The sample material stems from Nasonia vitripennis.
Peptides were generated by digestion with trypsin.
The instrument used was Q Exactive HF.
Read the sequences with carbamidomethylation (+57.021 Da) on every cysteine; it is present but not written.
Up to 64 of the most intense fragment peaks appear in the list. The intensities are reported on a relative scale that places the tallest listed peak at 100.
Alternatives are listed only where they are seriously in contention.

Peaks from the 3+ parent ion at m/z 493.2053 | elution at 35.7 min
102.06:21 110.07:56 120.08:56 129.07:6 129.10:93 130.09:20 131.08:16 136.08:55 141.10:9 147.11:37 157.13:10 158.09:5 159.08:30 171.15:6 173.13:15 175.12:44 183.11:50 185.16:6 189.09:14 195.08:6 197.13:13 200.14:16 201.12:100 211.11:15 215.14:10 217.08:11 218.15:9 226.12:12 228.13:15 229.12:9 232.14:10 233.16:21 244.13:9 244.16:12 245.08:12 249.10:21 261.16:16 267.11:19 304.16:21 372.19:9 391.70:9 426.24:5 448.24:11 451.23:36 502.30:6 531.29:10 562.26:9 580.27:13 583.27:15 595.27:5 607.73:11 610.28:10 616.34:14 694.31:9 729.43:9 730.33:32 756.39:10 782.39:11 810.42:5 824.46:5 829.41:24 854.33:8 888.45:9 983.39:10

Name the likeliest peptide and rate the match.
DLEHECNEFER (0.99)

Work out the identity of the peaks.
- 102.06: imm E
- 110.07: imm H
- 120.08: imm F
- 158.09: y1-NH3
- 175.12: y1
- 201.12: a2
- 211.11: b2-H2O
- 226.12: y3++
- 229.12: b2
- 304.16: y2
- 451.23: y3
- 562.26: y4-H2O
- 580.27: y4
- 694.31: y5
- 983.39: y7

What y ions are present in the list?
y1, y2, y3, y4, y5 and y7.